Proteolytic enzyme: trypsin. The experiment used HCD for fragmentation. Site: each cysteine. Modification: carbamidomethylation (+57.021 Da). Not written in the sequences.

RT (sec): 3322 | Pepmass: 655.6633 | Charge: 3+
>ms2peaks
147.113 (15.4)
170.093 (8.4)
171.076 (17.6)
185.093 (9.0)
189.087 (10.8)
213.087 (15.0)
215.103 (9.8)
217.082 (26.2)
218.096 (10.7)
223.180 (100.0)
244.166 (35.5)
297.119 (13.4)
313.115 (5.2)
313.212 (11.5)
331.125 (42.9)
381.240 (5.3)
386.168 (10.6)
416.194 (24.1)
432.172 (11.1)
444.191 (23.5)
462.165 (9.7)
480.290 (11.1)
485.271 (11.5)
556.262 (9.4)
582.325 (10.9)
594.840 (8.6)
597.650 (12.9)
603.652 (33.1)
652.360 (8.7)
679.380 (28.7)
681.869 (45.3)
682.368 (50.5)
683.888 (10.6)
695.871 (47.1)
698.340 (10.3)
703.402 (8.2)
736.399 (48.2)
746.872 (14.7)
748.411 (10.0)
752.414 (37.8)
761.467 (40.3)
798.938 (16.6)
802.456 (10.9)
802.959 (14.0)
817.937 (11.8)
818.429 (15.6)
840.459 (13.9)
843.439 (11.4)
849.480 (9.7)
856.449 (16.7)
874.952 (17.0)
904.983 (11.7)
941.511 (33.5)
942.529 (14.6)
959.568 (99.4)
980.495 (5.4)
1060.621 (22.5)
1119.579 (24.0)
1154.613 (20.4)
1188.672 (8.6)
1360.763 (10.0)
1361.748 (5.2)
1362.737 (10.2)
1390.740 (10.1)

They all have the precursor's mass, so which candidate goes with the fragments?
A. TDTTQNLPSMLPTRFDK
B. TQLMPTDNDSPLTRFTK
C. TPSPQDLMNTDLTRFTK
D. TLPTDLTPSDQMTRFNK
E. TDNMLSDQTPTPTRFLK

Option E. Matches (b and y ions) = 3 for A, 1 for B, 1 for C, 1 for D and 17 for E.

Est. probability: 99%
Assigned peaks:
959.568: y8
695.871: y12++
331.125: b3
761.467: y6
752.414: y13++
217.082: b2
1060.621: y9
874.952: y15++
147.113: y1
942.529: y8-NH3
817.937: y14++
432.172: int. SDQT
480.290: y8++
189.087: a2
1390.740: y12
462.165: b4
652.360: y11++
594.840: y10++
1188.672: y10
381.240: y6++
313.115: b3-H2O